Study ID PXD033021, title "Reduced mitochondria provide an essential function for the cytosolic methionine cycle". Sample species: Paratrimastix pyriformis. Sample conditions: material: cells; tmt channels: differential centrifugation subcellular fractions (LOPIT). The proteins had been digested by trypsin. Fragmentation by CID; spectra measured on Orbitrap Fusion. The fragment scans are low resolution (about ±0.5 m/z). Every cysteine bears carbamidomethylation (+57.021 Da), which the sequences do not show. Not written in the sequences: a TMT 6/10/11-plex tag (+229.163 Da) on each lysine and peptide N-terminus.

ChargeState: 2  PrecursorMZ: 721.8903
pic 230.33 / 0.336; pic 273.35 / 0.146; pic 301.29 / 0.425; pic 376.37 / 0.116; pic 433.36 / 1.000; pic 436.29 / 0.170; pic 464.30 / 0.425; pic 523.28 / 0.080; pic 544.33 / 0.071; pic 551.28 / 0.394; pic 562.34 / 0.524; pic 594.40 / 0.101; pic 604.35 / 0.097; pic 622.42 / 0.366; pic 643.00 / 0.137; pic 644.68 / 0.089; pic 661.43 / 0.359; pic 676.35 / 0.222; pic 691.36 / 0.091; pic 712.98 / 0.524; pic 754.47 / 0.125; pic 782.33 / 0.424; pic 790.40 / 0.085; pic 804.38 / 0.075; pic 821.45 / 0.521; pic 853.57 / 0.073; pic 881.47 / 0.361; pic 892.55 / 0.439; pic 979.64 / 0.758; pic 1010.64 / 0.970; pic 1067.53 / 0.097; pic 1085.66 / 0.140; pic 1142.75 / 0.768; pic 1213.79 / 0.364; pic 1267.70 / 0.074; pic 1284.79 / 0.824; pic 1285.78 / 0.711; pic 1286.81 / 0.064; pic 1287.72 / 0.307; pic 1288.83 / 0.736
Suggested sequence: AYSACVEGK
How sure: 0.99
Mods: only the fixed ones
Calculated monoisotopic mass: 1441.7641 Da
Precursor error: +1.4 ppm
Intensity explained: 69%
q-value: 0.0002
Neutral mass: 1441.766 Da
Order not fixed by the main ion series: none
Marked peaks: y_1 at 376.37 | y_2 at 433.36 | y_3 at 562.34 | y_4 at 661.43 | y_5 at 821.45 | y_6 at 892.55 | y_7 at 979.64 | y_8 at 1142.75 | b_1 at 301.29 | b_2 at 464.30 | b_3 at 551.28 | b_4 at 622.42 | b_5 at 782.33 | b_6 at 881.47 | b_7 at 1010.64 | b_8 at 1067.53 | y_3-18 at 544.33 | y_5-17 at 804.38 | b_4-18 at 604.35 | a_1 at 273.35 | a_2 at 436.29 | a_3 at 523.28 | a_4 at 594.40 | a_5 at 754.47 | a_6 at 853.57 | precursor-18^2 at 712.98